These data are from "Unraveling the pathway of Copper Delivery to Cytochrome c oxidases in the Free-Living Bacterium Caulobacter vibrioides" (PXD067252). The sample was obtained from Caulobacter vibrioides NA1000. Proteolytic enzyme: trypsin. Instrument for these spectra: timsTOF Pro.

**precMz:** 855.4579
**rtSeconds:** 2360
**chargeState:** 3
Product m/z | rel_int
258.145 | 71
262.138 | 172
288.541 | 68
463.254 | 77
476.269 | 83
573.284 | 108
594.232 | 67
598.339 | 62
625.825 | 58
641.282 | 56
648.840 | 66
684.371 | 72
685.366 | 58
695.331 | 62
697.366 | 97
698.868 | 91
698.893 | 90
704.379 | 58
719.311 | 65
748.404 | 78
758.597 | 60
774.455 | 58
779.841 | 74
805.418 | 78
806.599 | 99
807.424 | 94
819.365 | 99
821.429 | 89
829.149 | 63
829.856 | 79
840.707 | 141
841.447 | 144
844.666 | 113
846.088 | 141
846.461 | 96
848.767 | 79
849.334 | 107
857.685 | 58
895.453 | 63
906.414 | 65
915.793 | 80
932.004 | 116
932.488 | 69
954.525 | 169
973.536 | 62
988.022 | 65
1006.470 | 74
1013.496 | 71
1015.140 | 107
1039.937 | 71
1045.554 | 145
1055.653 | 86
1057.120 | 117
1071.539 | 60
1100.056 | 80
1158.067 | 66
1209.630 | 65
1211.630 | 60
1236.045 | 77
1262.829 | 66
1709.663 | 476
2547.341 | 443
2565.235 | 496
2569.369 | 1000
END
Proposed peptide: LILDRLDDDKAQDIVHIDLTDK
Match confidence: 90%
Chemical formula: C111H186N30O39
Calculated monoisotopic mass: 2563.3493 Da
Mass error: +1.0 ppm
Intensity explained: 16%
Bond coverage: 10 of 21
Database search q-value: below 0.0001
Source protein: Ribosomal silencing factor RsfS (rsfS, A0A0H3CCI2)
Protein positions: 37-58
Taxon: Caulobacter vibrioides
Precursor neutral mass: 2563.352 Da
Order not fixed by the main ion series: L1-D8, D13-V15, I17-D18, L19-T20
Peak assignments:
  262.138 y2
  954.525 b8
  841.447 y7
  573.284 y5-H2O
  698.868 b12++
  476.269 y4
  748.404 y13++
  684.371 y12++
  648.840 y11++
  1209.630 b21++
  625.825 b11-H2O++
  704.379 y6